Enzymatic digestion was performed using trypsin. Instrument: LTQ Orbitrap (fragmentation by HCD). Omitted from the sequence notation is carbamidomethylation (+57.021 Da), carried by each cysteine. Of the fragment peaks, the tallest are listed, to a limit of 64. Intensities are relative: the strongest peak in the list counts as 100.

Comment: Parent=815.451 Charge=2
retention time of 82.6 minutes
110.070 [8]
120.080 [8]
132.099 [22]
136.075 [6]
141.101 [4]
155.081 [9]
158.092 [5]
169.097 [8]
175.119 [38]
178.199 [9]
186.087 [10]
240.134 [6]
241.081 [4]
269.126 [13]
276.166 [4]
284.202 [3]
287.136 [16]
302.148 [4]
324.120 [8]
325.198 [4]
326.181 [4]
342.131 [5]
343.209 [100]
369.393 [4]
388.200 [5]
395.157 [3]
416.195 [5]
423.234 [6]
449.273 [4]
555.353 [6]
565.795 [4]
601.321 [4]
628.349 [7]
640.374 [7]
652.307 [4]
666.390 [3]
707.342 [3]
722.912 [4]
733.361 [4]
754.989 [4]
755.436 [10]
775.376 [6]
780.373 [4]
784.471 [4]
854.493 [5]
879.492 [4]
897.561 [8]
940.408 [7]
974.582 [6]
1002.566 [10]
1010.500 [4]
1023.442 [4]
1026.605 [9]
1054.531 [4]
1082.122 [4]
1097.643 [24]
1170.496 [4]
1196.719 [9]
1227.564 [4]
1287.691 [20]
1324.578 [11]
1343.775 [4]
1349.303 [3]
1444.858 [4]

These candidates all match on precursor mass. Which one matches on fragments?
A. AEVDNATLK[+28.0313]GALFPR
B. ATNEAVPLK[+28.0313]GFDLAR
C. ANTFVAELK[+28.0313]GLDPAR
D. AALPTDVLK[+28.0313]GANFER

Option: C; peptide: ANTFVAELK[+28.0313]GLDPAR. Matched b and y ion counts: 1 for A, 3 for B, 16 for C and 1 for D.

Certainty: 0.90
Peaks accounted for:
ion	m/z
y3	343.209
y1	175.119
y10	1097.643
b12	1287.691
b3	287.136
b3-H2O	269.126
b2	186.087
b9	1002.566
y11	1196.719
y9	1026.605
y8	897.561
imm F	120.080
internal PA	169.097
y6	628.349
a2	158.092
b4-H2O	416.195
y3-H2O	325.198
y7	784.471
y8^2	449.273
y3-NH3	326.181
y12	1343.775
y13^2	722.912
internal PA-CO	141.101
b7	733.361